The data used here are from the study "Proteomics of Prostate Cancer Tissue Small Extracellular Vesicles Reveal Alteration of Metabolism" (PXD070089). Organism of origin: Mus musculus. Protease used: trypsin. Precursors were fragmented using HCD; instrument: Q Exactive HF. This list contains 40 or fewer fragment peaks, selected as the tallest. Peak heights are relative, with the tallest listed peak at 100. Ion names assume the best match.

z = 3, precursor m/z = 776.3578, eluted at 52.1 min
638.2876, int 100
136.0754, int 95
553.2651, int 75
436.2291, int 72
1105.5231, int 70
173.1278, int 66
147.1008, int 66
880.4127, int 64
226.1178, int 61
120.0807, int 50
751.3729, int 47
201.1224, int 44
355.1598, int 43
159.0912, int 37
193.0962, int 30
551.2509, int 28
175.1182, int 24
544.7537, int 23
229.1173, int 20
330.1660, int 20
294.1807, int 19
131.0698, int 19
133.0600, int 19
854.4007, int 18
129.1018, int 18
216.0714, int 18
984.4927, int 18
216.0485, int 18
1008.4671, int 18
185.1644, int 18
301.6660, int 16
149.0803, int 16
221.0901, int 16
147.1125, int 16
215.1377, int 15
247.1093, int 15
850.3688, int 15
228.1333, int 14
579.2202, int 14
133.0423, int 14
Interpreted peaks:
- y1 +R, 175.1182
- y4 +GGF, 436.2291
- y5 +D, 551.2509
- y6 +S, 638.2876
- y7 +I, 751.3729
- y8 +E, 880.4127
- y9 +Q, 1008.4671
- y10 +P, 1105.5231
- y10++, 553.2651
- b2 +GY, 221.0901
- b5 +DGW, 579.2202
- y10-NH3++, 544.7537
- a2, 193.0962
- int IS-CO, 173.1278
- int IS, 201.1224
- int PQ, 226.1178
- int QV, 228.1333
- int LD, 229.1173
- int EIS, 330.1660
- int PQE, 355.1598
- Imm-F, 120.0807
- Imm-Y, 136.0754
- Imm-W, 159.0912
Suggested sequence: GYDGWQVLDSTPQEISDGGFR
Estimated confidence: 0.99
Mods: none
Chemical formula: C102H147N27O36
Explained intensity: 75%
Cleavages seen: 10 of 20
Protein match: Protein-glutamine gamma-glutamyltransferase 4 (Tgm4, Q8BZH1)
Position in protein: 329-349
Taxon: Mus musculus
Measured neutral mass: 2326.052 Da
Specificity: one end was not made by the enzyme
Stretches of unproven order: G1-Y2, D3-W5, Q6-T11, G18-F20